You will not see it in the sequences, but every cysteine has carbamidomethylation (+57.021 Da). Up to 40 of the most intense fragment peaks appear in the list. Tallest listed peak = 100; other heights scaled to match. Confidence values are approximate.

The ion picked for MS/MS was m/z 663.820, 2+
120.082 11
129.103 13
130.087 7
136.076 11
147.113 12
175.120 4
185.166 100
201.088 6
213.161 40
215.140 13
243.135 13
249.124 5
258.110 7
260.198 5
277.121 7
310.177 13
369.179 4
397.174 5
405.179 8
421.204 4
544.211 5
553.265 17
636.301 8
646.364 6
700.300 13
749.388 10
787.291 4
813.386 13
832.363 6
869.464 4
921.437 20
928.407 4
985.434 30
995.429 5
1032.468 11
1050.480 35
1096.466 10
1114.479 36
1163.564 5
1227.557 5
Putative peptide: VLEGDLM(ox)NEYK, probability 99%
PTMs: oxidation on M7
Elemental formula: C57H91N13O21S
Explained intensity: 80%
Backbone bonds with an ion: 9 of 10
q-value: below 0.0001
Observed mass: 1325.625 Da
Residues the ladder does not order: N8-E9
Interpreted peaks: y1-H2O 129.103; y1-NH3 130.087; imm(Y) 136.076; y1 147.113; a2 185.166; b2 213.161; int(LE-CO) 215.140; int(LE) 243.135; y2 310.177; y4 553.265; y5-CH4SO 636.301; y5 700.300; y6-CH4SO 749.388; y6 813.386; y8-CH4SO 921.437; y7 928.407; y8 985.434; y9-CH4SO 1050.480; y9-H2O 1096.466; y9 1114.479; y10-CH4SO 1163.564; y10 1227.557

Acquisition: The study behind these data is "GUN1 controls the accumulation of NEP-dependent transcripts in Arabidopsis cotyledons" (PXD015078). Sample organism: Arabidopsis thaliana. Conditions of this sample: strain: Col-0; genotype: wild type; material: seedlings (cotyledons); treatment: lincomycin; time: 6 days after sowing; extract: soluble protein fraction. The proteins had been digested by trypsin. Instrument used: Q Exactive.